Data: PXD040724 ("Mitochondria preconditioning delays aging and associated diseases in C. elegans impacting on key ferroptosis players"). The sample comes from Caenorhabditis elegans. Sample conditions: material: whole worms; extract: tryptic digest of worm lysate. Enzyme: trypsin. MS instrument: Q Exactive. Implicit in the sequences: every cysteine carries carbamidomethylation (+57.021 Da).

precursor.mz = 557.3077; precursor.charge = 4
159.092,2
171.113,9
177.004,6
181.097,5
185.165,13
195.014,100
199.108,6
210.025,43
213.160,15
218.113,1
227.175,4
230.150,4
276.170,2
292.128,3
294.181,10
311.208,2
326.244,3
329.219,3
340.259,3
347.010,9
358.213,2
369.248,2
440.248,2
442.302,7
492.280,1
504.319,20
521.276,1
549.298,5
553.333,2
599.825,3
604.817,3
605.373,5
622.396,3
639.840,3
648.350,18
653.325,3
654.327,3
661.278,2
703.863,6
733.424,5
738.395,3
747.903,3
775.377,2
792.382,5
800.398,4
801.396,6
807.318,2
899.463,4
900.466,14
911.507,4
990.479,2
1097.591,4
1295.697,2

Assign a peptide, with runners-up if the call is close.
TKVIYQPTPTWGNHVPIFK
Probability: 99%

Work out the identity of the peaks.
y2 (294.181); y4 (504.319); y8 (911.507); y9 (1097.591); y9(2+) (549.298); y10(2+) (599.825); y11 (1295.697); y11(2+) (648.350); b2 (230.150); b3 (329.219); b4 (442.302); b5 (605.373); b6 (733.424); y2-H2O (276.170); y11-NH3(2+) (639.840); y13-H2O(2+) (738.395); b3-H2O (311.208); b6-H2O(2+) (358.213); imm. W (159.092)

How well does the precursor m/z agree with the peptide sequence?
Compared with the calculated m/z (557.3072), the error amounts to +0.9 ppm.

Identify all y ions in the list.
y2, y4, y8, y9, y10 and y11.